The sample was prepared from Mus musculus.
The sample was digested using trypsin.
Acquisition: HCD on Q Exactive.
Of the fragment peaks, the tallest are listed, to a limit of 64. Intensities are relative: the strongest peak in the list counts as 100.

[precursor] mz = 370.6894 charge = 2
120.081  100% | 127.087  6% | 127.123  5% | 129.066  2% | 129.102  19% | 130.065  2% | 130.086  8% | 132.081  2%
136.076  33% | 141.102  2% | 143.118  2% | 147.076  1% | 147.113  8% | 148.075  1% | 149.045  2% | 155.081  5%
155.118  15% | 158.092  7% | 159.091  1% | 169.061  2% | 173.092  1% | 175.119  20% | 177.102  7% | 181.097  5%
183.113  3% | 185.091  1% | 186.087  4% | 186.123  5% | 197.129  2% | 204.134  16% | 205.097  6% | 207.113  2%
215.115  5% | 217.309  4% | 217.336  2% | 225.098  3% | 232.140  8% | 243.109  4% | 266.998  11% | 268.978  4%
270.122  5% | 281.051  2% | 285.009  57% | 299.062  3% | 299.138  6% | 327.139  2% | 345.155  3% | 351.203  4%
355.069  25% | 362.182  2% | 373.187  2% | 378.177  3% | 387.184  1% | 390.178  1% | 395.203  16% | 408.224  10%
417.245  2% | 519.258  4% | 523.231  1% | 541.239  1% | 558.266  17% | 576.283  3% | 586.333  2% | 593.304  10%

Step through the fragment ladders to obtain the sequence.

Precursor record: m/z 370.6894 | charge 2+ | neutral mass 739.364 Da.

The y ions, taken from the C-terminus, build up from water plus a proton (19.018):
y1 147.113: +128.095 = K
y2 204.134: +57.021 = G
y3 351.203: +147.069 = F
y4 408.224: +57.021 = G
y6 593.304: +185.080 = a gap consistent with A + N, or G + Q
From the end of the y ladder to the whole peptide (MH+): 147.07 = F

Stepping through the b ions from the N-terminus, beginning from a proton (1.007):
b2 205.097: +204.090 = a gap consistent with F + G
b4 390.178: +185.081 = a gap consistent with A + N, or G + Q
Step from the last b ion to MH+ less water: 332.18 = a gap, left open

Given the precursor mass, the b ion at 205.097 and the y ion at 593.304 break bonds that are 57.02 apart: G
Given the precursor mass, the b ion at 205.097 and the y ion at 408.224 break bonds that are 128.06 apart: Q

The peptide in the match is FGQGFGK, at 739.365 Da by calculation.

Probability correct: 0.99
Ions assigned:
- imm. F, 120.08
- y1-H2O, 129.10
- y2, 204.13
- y6, 593.30
- y4, 408.22
- y1-NH3, 130.09
- y1, 147.11
- a2, 177.10
- b2, 205.10
- y2-H2O, 186.12
- y5-NH3, 519.26
- int GQG, 243.11
- y3, 351.20
- y6-NH3, 576.28
- a4, 362.18
- b4, 390.18